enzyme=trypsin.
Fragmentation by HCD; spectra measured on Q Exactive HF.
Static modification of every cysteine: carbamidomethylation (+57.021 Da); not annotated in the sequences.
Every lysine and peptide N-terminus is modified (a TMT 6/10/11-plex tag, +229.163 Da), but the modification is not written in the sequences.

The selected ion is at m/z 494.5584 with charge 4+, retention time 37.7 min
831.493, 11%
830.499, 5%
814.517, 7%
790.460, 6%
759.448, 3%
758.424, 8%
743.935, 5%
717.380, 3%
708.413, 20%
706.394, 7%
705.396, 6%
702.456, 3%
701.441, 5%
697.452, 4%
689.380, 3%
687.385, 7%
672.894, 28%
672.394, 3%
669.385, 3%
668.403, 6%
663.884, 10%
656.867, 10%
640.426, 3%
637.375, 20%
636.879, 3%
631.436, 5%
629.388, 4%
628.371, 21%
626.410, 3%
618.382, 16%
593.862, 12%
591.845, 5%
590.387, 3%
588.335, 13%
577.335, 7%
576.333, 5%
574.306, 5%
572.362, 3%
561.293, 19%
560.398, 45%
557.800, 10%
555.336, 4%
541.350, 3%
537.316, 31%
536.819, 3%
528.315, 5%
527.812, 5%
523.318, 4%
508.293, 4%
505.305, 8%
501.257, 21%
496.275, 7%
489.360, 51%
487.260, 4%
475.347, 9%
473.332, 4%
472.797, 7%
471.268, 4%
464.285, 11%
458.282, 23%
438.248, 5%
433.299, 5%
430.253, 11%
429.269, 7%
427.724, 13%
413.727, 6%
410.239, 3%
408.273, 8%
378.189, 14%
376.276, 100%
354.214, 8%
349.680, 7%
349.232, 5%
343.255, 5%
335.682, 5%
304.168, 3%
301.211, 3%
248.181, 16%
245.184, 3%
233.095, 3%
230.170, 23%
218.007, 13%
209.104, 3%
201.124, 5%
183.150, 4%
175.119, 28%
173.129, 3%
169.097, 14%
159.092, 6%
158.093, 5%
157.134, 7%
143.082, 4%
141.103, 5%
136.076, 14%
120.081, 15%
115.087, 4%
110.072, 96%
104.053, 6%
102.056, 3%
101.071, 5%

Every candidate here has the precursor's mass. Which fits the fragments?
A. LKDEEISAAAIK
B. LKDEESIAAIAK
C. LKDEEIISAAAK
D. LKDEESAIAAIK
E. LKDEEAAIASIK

Answer: A, LKDEEISAAAIK. b and y ions that find a matching peak: 14 for A, 10 for B, 6 for C, 12 for D and 8 for E.

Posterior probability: 98%
Annotation:
376.276 → y1
489.360 → y2
245.184 → y2^2
560.398 → y3
631.436 → y4
343.255 → b1
408.273 → b3^2
472.797 → b4^2
537.316 → b5^2
593.862 → b6^2
637.375 → b7^2
672.894 → b8^2
708.413 → b9^2
743.935 → b10^2
464.285 → b4-NH3^2
528.315 → b5-H2O^2
628.371 → b7-H2O^2
663.884 → b8-H2O^2
102.056 → immonium E
230.170 → tag ion